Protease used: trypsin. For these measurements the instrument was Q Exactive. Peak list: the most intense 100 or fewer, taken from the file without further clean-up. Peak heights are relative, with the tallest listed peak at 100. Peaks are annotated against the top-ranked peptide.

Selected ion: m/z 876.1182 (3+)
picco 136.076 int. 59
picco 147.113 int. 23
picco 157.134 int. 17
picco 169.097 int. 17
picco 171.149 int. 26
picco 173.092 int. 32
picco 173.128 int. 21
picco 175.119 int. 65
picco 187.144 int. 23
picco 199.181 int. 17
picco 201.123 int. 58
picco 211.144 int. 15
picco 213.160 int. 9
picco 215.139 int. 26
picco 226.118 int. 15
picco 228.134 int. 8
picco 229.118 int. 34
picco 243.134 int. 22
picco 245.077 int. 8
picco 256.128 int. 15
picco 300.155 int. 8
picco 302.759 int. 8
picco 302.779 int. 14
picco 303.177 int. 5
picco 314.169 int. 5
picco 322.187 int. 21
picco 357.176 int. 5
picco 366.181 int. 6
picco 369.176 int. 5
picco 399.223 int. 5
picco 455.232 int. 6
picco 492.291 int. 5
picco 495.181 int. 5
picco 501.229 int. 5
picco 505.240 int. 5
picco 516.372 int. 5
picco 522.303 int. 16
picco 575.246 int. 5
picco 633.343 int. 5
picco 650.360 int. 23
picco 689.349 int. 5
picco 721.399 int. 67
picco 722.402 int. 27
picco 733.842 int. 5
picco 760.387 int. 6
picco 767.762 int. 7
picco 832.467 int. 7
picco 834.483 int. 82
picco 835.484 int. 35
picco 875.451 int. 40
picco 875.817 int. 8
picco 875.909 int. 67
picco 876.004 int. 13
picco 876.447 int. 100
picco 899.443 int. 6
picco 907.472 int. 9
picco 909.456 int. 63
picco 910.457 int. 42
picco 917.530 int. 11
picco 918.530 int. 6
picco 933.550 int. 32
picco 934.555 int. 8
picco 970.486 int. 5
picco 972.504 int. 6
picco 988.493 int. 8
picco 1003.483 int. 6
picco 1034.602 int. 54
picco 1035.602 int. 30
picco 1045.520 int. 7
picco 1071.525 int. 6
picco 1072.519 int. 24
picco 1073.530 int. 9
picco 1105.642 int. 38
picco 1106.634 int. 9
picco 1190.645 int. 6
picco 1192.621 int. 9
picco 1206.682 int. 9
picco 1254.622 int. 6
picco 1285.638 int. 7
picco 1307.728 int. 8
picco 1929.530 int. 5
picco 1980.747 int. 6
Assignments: {"173.092": "int TA", "175.119": "y1", "201.123": "a2", "213.160": "int VL", "228.134": "int VAG", "229.118": "b2", "300.155": "b3", "322.187": "y2", "369.176": "b4-H2O", "522.303": "y4", "650.360": "y5", "721.399": "y6", "722.402": "y6+i", "834.483": "y7", "835.484": "y7+i", "899.443": "b9-H2O", "933.550": "y8", "934.555": "y8+i", "970.486": "b10-H2O", "988.493": "b10", "1034.602": "y9", "1035.602": "y9+i", "1045.520": "b11", "1105.642": "y10", "1206.682": "y11", "1307.728": "y12"}
Assignment: EVASKTSDVAGDGTTTATVLAQSIFR isolated at M+1, confident
Theoretical neutral mass: 2624.3293 Da
Neutral mass: 2625.333 Da (M+1 peak)
Residues the ladder does not order: E1-V2, S4-A10, D12-T14, S23-I24